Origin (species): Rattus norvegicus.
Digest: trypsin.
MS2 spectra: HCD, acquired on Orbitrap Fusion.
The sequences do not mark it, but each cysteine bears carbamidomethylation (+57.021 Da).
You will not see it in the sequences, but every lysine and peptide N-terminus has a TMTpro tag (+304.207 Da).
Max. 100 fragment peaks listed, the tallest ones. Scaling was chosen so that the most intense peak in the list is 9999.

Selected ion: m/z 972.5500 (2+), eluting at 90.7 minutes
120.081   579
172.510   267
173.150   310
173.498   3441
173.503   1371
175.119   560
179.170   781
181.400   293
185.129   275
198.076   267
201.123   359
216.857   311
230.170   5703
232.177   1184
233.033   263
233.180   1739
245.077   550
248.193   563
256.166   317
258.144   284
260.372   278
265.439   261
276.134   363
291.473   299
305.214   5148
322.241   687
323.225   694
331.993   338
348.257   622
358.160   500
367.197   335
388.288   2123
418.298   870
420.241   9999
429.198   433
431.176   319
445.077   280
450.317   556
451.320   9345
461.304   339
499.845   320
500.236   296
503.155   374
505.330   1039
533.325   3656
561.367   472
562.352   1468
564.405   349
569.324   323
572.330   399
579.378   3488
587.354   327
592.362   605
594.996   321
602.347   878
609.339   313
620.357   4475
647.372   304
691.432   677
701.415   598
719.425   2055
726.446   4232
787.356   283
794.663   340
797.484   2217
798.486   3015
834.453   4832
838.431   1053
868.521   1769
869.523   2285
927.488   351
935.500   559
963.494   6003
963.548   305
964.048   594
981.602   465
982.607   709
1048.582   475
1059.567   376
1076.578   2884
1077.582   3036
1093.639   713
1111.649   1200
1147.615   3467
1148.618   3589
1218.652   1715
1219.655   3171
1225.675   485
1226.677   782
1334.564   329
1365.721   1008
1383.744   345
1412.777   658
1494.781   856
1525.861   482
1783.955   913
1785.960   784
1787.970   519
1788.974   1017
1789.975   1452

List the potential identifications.
DLSVDELAAFQK (prob. 0.99)

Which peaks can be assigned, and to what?
120.081 (Imm-F), 185.129 (internal-LA), 201.123 (internal-LS), 245.077 (internal-DE), 256.166 (internal-LAA), 276.134 (internal-FQ), 305.214 (intact tag), 358.160 (internal-DEL), 420.241 (b1), 429.198 (internal-DELA), 431.176 (internal-SVDE), 451.320 (y1), 505.330 (a2), 533.325 (b2), 561.367 (y2-H2O), 562.352 (y2-NH3), 579.378 (y2), 592.362 (a3), 602.347 (b3-H2O), 620.357 (b3), 691.432 (a4), 701.415 (b4-H2O), 719.425 (b4), 726.446 (y3), 797.484 (y4), 834.453 (b5), 868.521 (y5), 935.500 (a6), 963.494 (b6), 963.548 (parent-H2O 2+), 964.048 (parent-H2O 2+ isotope), 981.602 (y6), 1048.582 (a7), 1076.578 (b7), 1077.582 (b7 isotope), 1147.615 (b8), 1148.618 (b8 isotope), 1218.652 (b9), 1225.675 (y8), 1365.721 (b10)